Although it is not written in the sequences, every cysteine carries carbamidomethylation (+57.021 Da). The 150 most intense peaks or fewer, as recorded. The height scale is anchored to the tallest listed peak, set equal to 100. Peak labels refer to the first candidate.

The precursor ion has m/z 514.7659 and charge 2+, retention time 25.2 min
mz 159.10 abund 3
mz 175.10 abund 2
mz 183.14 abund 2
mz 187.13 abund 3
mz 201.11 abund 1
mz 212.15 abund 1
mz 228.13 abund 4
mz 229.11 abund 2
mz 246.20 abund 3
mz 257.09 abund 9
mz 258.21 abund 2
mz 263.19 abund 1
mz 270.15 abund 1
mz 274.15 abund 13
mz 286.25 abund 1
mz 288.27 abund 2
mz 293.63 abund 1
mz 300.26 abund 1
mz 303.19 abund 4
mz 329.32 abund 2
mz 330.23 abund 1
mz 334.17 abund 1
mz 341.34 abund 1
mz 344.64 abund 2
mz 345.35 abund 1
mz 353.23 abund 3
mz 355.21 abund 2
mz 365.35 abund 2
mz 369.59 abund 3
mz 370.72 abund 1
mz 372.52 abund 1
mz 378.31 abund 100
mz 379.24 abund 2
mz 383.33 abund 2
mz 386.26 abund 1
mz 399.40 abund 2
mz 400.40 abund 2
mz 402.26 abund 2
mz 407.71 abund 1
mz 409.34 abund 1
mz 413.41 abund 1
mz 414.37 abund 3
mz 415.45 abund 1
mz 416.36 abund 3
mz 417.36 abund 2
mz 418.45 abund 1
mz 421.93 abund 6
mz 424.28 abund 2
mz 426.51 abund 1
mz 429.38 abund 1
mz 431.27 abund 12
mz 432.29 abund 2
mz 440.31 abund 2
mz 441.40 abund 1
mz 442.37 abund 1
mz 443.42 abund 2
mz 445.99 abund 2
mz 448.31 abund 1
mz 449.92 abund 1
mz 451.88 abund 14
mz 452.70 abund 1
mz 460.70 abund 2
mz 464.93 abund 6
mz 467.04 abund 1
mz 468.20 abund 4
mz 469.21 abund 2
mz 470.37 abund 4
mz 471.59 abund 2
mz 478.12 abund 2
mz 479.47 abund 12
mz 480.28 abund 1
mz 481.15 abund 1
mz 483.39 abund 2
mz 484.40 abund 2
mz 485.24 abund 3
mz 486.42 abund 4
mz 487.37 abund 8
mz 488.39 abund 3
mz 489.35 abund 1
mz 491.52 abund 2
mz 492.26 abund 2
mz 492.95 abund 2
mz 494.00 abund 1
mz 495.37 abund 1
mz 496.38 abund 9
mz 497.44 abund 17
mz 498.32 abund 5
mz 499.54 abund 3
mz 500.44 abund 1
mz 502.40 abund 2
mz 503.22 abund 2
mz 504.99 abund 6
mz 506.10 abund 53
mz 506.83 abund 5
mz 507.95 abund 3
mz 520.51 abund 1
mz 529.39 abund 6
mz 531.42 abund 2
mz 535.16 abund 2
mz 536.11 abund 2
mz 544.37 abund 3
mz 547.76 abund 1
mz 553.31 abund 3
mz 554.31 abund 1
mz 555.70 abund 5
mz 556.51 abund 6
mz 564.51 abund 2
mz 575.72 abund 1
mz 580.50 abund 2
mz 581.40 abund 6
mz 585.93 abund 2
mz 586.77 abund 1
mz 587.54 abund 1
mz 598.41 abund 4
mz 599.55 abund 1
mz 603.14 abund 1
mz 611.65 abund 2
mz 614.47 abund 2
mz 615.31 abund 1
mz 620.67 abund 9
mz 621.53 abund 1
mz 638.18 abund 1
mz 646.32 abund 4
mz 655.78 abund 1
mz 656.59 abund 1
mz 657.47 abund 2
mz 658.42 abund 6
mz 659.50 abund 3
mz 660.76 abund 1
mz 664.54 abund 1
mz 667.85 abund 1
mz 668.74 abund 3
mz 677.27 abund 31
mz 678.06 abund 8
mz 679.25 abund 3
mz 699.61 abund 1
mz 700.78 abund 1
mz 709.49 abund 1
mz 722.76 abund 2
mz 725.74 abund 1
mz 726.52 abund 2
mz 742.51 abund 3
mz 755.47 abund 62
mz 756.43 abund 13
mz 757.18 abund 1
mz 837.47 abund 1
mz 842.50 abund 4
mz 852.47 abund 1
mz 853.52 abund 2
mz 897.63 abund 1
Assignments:
y1 +R: 175.10
y2 +Q: 303.19
y3 +Q: 431.27
y4 +I: 544.37
y5 +N: 658.42
y6 +P: 755.47
y6^2: 378.31
y7 +S: 842.50
b2 +WS: 274.15
b4 +PN: 485.24
b5 +I: 598.41
b6 +Q: 726.52
b2-17: 257.09
b3-18: 353.23
b4-17: 468.20
b5-17: 581.40
a2: 246.20
precursor-18^2: 506.10
y3 M+1: 432.29
b4-17 M+1: 469.21
b5 M+1: 599.55
y5 M+1: 659.50
y6 M+1: 756.43
Best hit: WSPNIQQR
Certainty: 0.99
Other candidates: none
PTMs: none | Theoretical neutral mass: 1027.5199 Da | Precursor error: -2.6 ppm | Explained intensity: 48% | Cleavages seen: 7 of 7 | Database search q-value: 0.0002 | Protein: Large ribosomal subunit protein bL28B (rpmB2, P9WHA9) | Location: 29-36 | Measured neutral mass: 1027.517 Da

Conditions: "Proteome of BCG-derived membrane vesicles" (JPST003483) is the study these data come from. In terms of species, the sample is from Mycobacterium tuberculosis variant bovis BCG. The sample: strain: BCG; material: membrane vesicles; extract: SDS-PAGE in-gel tryptic digest. Proteins were proteolysed with trypsin. What were the spectra measured on? LTQ Orbitrap Velos Pro. Expect fragment mass errors of up to 0.5 m/z.